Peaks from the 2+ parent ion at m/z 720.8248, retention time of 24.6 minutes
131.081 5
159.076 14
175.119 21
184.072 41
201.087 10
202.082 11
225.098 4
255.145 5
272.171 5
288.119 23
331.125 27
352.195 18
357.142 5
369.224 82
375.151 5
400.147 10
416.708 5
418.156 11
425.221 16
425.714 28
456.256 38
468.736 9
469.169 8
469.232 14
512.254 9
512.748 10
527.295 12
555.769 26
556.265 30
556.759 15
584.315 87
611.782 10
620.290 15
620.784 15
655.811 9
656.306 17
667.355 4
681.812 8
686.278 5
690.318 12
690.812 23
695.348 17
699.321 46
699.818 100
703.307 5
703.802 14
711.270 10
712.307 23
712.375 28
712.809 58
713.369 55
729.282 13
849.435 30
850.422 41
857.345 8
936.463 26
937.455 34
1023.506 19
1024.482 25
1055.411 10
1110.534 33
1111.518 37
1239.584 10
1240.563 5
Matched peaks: 175.119 y1; 272.171 y2; 369.224 y3; 456.256 y4; 527.295 y5; 584.315 y6; 712.375 y7; 849.435 y8; 425.221 y8^2+; 936.463 y9; 468.736 y9^2+; 1023.506 y10; 512.254 y10^2+; 1110.534 y11; 555.769 y11^2+; 1239.584 y12; 620.290 y12^2+; 655.811 y13^2+; 202.082 b2; 331.125 b3; 418.156 b4; 729.282 b7; 857.345 b8; 255.145 y2-17; 352.195 y3-17; 695.348 y7-17; 416.708 y8-17^2+; 611.782 y12-17^2+; 184.072 b2-18; 400.147 b4-18; 711.270 b7-18; 1055.411 b11-17; 712.307 prec-17^2+; 131.081 internal AS-28; 159.076 internal AS; 201.087 internal AE; 225.098 internal SH; 288.119 internal AES; 375.151 internal AESS; 556.265 y11^2+ isotope
Putative peptide: (carb)-SAESSSHQGASPPR
Assignment confidence: strong, 90%
Modifications: carbamylation on the N-terminus
Chemical formula: C56H89N21O24
Theoretical neutral mass: 1439.6389 Da
Bonds covered: 13 of 13

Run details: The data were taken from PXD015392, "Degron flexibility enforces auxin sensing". In terms of species, the sample is from Arabidopsis thaliana. Proteins were subjected to digestion with trypsin. MS used: Q Exactive Plus.